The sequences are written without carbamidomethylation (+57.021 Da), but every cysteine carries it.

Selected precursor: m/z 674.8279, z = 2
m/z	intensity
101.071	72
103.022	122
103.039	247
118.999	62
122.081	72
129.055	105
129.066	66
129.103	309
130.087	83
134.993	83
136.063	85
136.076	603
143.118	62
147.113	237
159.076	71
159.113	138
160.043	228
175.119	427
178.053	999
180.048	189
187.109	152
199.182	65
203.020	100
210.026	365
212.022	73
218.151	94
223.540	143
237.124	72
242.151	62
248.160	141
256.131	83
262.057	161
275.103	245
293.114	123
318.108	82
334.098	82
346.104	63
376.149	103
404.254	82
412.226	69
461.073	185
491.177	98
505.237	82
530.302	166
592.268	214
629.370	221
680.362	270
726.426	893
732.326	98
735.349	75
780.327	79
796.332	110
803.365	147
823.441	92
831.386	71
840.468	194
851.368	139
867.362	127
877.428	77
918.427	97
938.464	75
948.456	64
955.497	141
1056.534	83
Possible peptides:
1) (+42.01)-SYTDNPPQTKR 99%
Modifications: acetylation on the N-terminus | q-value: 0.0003 | From protein: mRNA-capping enzyme subunit beta (CET1, O13297) | Taxon: Saccharomyces cerevisiae | Precursor neutral mass: 1347.641 Da
Identified fragments: 101.071 imm(Q) | 136.076 imm(Y) | 175.119 y1 | 275.103 b2-H2O | 293.114 b2 | 376.149 b3-H2O | 412.226 y7-NH3++ | 491.177 b4-H2O | 629.370 y5 | 726.426 y6 | 823.441 y7-NH3 | 840.468 y7 | 938.464 y8-NH3 | 955.497 y8 | 1056.534 y9

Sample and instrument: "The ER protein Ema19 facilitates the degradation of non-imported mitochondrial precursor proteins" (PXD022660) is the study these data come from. Species in the dataset: Chlamydomonas reinhardtii and Saccharomyces cerevisiae. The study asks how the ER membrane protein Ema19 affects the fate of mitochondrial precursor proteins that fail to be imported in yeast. Conditions of this sample: material: cell lysate; medium: full medium with 2% glucose; extract: GFP-Trap co-immunoprecipitation, on-bead tryptic digest. The protease here was trypsin. Instrument: Q Exactive HF. Fragment peaks have been charge-reduced to 1+ wherever their charge could be determined.